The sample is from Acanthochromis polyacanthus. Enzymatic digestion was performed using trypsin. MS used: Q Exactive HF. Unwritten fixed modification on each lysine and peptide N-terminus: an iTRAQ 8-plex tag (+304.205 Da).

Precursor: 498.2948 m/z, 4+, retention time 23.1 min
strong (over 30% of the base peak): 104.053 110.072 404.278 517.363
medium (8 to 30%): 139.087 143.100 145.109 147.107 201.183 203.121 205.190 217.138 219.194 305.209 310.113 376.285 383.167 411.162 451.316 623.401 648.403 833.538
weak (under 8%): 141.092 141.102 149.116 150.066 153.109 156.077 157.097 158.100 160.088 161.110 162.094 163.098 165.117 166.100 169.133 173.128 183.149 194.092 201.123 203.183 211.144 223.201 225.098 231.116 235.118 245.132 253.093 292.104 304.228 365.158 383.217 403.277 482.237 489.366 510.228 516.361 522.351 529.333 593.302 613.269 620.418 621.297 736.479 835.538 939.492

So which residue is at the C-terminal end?
It is lysine (K).

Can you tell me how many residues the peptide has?
Number of residues: 13.

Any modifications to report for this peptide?
No modifications to list.

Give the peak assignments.
104.053 M immonium, 110.072 H immonium, 173.128 int. VT-28, 183.149 int. PI-28, 201.123 int. VT, 203.121 int. MV-28, 211.144 int. PI, 217.138 int. IM-28, 225.098 int. DH-28, 231.116 int. MV, 235.118 int. HP, 245.132 int. IM, 253.093 int. DH, 305.209 cleaved tag, 310.113 int. GDH, 376.285 a1, 404.278 b1, 411.162 int. TGDH, 451.316 y1, 489.366 a2, 517.363 b2, 522.351 y2, 623.401 y3, 648.403 b3, 736.479 y4, 833.538 y5

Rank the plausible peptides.
VIMVTGDHPITAK (0.99)